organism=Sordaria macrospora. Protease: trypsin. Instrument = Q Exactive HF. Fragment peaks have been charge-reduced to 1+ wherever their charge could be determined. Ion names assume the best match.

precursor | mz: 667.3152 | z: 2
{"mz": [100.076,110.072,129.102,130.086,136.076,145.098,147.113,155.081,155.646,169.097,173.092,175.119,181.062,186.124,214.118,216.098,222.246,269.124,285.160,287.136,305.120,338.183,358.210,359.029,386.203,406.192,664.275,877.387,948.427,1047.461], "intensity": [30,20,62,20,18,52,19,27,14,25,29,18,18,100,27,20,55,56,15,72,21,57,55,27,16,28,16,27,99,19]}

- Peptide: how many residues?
  It contains 13 residues.

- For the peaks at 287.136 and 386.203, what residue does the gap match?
  The spacing comes out at 99.067. That corresponds to valine (V), residue mass 99.068.

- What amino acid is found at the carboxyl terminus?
  Lysine [K].

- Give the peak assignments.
  y1-18	129.102
y1-17	130.086
a2	145.098
y1	147.113
b2-18	155.081
b2	173.092
int. NV-28	186.124
int. NV	214.118
int. TN	216.098
b3-18	269.124
b3	287.136
a4	358.210
b4	386.203
y4	406.192
y6	664.275
y8	877.387
y9	948.427

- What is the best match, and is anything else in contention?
  ATNVANVEESGDK (firm)